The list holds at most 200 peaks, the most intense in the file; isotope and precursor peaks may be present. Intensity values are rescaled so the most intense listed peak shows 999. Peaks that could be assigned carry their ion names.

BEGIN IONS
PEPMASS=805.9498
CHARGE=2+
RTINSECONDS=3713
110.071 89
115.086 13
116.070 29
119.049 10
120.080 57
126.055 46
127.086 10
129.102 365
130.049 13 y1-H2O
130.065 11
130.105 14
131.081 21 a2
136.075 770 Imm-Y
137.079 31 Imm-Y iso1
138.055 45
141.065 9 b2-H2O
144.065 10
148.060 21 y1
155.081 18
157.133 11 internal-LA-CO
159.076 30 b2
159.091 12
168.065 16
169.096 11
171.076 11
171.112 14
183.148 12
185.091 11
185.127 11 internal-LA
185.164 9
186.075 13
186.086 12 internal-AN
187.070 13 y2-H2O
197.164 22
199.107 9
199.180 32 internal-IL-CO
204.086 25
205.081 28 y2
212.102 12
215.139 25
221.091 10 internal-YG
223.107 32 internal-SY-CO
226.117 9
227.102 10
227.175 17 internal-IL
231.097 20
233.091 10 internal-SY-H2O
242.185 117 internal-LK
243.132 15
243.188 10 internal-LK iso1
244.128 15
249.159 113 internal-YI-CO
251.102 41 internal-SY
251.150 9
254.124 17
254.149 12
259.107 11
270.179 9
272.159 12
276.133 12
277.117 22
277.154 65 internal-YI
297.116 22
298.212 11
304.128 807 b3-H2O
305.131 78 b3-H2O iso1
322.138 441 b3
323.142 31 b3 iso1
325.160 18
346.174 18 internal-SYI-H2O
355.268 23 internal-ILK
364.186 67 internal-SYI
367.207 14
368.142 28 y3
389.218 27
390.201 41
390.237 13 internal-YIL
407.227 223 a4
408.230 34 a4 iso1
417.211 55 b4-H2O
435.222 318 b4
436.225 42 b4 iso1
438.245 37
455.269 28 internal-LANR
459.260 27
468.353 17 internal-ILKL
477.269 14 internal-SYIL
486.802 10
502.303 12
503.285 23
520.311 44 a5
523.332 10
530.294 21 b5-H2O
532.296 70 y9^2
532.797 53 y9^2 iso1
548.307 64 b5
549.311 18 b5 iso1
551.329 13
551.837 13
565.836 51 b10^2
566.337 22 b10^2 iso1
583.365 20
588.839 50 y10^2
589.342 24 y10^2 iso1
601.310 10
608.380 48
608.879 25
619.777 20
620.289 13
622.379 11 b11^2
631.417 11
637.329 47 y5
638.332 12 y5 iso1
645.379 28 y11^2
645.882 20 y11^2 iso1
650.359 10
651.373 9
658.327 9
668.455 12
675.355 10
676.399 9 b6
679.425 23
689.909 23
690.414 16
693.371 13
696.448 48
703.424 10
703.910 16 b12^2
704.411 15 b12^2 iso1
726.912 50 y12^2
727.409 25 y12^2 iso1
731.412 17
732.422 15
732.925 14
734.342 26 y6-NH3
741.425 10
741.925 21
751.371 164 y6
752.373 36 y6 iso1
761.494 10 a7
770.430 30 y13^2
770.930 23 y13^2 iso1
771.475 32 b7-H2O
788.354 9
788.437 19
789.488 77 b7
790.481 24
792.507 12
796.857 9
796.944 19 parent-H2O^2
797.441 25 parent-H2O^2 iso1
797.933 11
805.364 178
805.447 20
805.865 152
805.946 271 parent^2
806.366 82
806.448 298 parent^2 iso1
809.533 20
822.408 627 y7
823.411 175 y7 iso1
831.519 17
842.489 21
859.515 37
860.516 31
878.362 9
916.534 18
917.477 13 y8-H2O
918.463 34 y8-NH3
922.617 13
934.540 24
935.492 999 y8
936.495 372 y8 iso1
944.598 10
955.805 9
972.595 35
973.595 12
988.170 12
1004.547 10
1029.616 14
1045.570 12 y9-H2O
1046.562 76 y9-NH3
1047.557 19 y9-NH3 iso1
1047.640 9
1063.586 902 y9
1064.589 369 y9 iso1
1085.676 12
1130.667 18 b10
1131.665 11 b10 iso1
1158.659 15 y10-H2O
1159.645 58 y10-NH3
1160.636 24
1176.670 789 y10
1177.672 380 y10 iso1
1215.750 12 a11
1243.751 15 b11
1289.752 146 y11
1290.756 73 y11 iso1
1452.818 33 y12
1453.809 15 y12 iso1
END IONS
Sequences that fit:
1. ASYILKLANRLYGE, high, 99%
Intensity explained: 80%
Bonds covered: 13 of 13
Taxon: Homo sapiens

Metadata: Species: Homo sapiens. HLA class I (W6/32) and class II (Tü39, L243) peptide complexes immunoaffinity purified from tissue; peptides analysed by reversed-phase nanoLC-MS/MS on LTQ Orbitrap, five technical replicates per sample; Proteome Discoverer search, unspecific cleavage, 5% FDR. Experimental condition: material: tumor tissue; clinical group: clear cell renal cell carcinoma; extract: HLA class II peptides (Tü39 and L243 immunoprecipitation). No digest: the peptides were measured without adding a protease. The spectra come from LTQ Orbitrap, and fragmentation was by HCD.